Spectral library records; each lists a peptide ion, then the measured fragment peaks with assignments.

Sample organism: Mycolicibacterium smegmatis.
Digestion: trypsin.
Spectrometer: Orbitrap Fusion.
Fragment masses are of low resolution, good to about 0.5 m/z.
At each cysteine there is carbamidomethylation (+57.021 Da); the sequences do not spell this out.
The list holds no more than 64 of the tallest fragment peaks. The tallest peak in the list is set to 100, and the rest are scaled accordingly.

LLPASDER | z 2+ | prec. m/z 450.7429
129.07 16
130.07 7
136.24 4
141.06 31
146.00 3
147.11 5
157.10 3 y1-H2O
158.02 7
159.14 6
169.04 19
171.13 3
175.14 39 y1
183.17 5
184.07 3
199.17 71 a2
200.14 9
201.14 5
211.16 4
213.13 4
216.32 3
217.18 11
226.11 9
227.19 10 b2
228.11 5
232.11 5
235.09 4
241.85 3
244.14 7
256.22 7
286.05 7
288.19 15
304.15 100 y2
305.26 7
328.84 8
337.73 59 y6++
343.29 6
357.14 3
362.03 3
371.20 18
402.13 7 y3-NH3
414.50 4
419.06 7
441.49 4
442.29 4
470.28 3
472.31 5
500.24 3
506.20 39 y4
507.17 7 y4 13C
540.32 5
559.27 4 y5-H2O
560.33 4
577.27 67 y5
578.34 16 y5 13C
595.43 4
612.39 11
613.34 5
614.45 3
656.27 4 y6-H2O
657.30 5 y6-NH3
673.34 7
674.30 72 y6
675.35 15 y6 13C
744.36 3
Chance of being right: 0.99

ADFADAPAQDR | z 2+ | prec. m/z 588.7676
129.22 30
136.19 51
141.02 23
143.12 22
154.94 21
157.08 11 y1-H2O
158.23 13
159.11 27 a2
171.15 28
173.10 25
175.16 95 y1
187.09 21 b2
191.06 16
200.19 34
207.15 25
218.99 18
228.16 31
235.13 25
254.02 17
268.28 15
274.03 12
288.10 22
299.08 25
327.10 12
334.17 48 b3
337.22 26
344.25 53
345.35 21
358.44 15
377.18 28 a4
400.90 14
425.42 13
445.39 16
448.81 15
453.66 21
465.93 18
474.13 34
476.12 18
485.59 17
504.98 23
524.37 25
547.60 23
570.14 16
571.24 55
575.35 21
580.09 15
586.26 100 y5
652.26 19
657.30 44 y6
658.37 14 y6 13C
690.38 15
691.46 20
772.37 58 y7
787.40 24
791.42 62
792.40 11
810.39 12
832.47 12
833.53 14
843.40 32 y8
844.94 12
846.48 16
959.52 13
991.41 15
Chance of being right: 0.99